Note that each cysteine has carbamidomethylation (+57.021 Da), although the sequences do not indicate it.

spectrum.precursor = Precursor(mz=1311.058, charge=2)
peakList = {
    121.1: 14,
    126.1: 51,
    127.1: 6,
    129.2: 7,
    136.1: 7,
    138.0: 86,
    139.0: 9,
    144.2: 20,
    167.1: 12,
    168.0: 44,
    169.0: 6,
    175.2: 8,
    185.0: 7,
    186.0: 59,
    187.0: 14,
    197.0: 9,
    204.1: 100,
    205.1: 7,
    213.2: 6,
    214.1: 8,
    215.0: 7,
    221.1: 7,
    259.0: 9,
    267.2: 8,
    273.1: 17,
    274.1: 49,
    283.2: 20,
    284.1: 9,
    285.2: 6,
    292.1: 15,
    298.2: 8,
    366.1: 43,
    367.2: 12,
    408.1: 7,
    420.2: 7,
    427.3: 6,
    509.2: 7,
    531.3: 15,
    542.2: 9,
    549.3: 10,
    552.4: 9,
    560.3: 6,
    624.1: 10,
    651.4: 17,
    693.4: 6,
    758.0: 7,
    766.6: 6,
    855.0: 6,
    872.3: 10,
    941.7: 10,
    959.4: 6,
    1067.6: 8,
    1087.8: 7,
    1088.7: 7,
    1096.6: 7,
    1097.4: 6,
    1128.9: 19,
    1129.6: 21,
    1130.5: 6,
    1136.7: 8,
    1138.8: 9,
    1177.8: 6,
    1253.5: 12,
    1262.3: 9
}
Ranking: none found
Observed mass: 2620.101 Da

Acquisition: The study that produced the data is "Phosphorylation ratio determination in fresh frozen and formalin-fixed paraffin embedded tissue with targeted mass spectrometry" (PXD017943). Source species: Homo sapiens. Recorded for this sample: material: fresh frozen brain tissue; clinical group: normal brain. The data come from Orbitrap Fusion Lumos. MS2 resolution: low (0.5 m/z tolerance).